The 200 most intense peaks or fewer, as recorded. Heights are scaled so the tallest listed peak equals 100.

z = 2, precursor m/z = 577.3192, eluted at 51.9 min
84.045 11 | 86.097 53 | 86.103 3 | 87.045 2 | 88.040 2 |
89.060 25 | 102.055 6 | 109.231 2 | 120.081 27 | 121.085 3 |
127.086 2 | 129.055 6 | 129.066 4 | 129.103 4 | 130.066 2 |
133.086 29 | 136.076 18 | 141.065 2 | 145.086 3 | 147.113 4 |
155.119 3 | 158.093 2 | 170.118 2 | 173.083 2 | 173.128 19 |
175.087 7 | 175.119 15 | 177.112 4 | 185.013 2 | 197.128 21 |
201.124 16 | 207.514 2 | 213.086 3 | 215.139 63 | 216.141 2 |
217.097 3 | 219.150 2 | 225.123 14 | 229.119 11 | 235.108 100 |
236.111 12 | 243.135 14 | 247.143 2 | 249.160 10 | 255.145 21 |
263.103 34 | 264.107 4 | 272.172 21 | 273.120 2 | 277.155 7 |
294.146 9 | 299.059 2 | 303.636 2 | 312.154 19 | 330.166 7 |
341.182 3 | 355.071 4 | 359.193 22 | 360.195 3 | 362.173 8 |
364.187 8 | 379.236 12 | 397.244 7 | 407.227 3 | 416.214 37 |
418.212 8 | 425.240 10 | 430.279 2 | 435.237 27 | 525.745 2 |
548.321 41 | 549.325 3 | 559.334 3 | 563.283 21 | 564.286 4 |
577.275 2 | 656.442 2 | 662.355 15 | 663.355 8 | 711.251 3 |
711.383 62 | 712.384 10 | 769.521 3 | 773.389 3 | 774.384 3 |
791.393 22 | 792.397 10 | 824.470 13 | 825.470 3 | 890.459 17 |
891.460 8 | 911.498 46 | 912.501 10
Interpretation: ELSLYLYPR
Estimated probability: 0.99
Molecular formula: C55H84N12O15
Calculated monoisotopic mass: 1152.6179 Da
Backbone bonds with an ion: 7 of 8
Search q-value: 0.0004
From protein: Uncharacterized protein (SMACR_05922, A0A8S9A0C2)
Location: 864-872
Protein's organism: Sordaria macrospora
Order not fixed by the main ion series: E1-L2
Peak annotations: y1+ at 175.12, y2+ at 272.17, y3+ at 435.24, y4+ at 548.32, y5+ at 711.38, y6+ at 824.47, y7+ at 911.50, b2+ at 243.14, b3+ at 330.17, y1-NH3+ at 158.09, y2-NH3+ at 255.15, y3-NH3+ at 418.21, b2-H2O+ at 225.12, b3-H2O+ at 312.15, b4-H2O+ at 425.24, a1+ at 102.06, a2+ at 215.14, int LS-CO at 173.13, int LS at 201.12, int LY-CO at 249.16, int LY at 277.16, int SLY at 364.19, immonium E-H2O at 84.05, immonium L/I at 86.10, immonium Y at 136.08, a2+ M+1 at 216.14, y4+ M+1 at 549.33, y5+ M+1 at 712.38, y6+ M+1 at 825.47, y7+ M+1 at 912.50
Looks chimeric with: DFVEVFGPDK/2 at m/z 576.78, with y1+ at 147.11, b2+ at 263.10, y3+ at 359.19, b3+ at 362.17, y4+ at 416.21, y5+ at 563.28, y6+ at 662.36, y7+ at 791.39, y8+ at 890.46

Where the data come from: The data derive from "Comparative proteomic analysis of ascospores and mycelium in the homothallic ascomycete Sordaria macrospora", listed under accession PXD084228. The sample was taken from Sordaria macrospora. Recorded for this sample: genotype: wild type; medium: SWG medium. Protease for the digest: trypsin. Fragment spectra were generated by HCD and measured on Q Exactive HF.